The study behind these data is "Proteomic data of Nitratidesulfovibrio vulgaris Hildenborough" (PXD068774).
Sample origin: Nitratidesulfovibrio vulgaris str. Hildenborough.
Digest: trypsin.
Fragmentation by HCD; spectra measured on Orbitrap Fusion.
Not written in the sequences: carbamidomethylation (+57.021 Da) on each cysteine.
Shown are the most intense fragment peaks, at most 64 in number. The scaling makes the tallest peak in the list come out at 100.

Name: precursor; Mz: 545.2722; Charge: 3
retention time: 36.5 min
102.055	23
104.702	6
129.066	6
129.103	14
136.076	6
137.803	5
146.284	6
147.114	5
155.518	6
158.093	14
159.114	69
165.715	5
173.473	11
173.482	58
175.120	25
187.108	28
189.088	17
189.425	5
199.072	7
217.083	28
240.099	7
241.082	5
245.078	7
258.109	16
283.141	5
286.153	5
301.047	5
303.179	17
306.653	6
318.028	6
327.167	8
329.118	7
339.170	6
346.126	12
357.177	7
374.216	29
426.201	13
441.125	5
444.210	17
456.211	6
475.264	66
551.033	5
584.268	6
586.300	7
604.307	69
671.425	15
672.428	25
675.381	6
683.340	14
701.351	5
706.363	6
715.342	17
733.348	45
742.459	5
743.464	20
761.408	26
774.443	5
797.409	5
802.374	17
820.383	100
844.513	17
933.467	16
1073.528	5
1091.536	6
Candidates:
1. SVEQVSALSEETAQR (confident, 99%)
Calculated monoisotopic mass: 1632.7955 Da
Mass error: -0.4 ppm
Bond coverage: 11 of 14
Taxon: Nitratidesulfovibrio vulgaris
Order not shown by the fragments: S1-V2, E3-Q4, S6-A7
Annotated peaks: {"820.383": "y7", "159.114": "a2", "604.307": "y5", "475.264": "y4", "733.348": "y6", "374.216": "y3", "217.083": "int SE", "187.108": "b2", "175.120": "y1", "102.055": "imm. E", "303.179": "y2", "715.342": "y6-H2O", "444.210": "b4", "802.374": "y7-H2O", "189.088": "int SE-CO", "258.109": "int EQ", "933.467": "y8", "158.093": "y1-NH3", "683.340": "b7-H2O", "426.201": "b4-H2O", "346.126": "int SEE", "199.072": "int SE-H2O", "240.099": "int EQ-H2O", "357.177": "int VEQ", "586.300": "y5-H2O", "339.170": "int VEQ-H2O", "1091.536": "y10", "701.351": "b7", "1073.528": "y10-H2O", "797.409": "b8-NH3", "286.153": "y2-NH3"}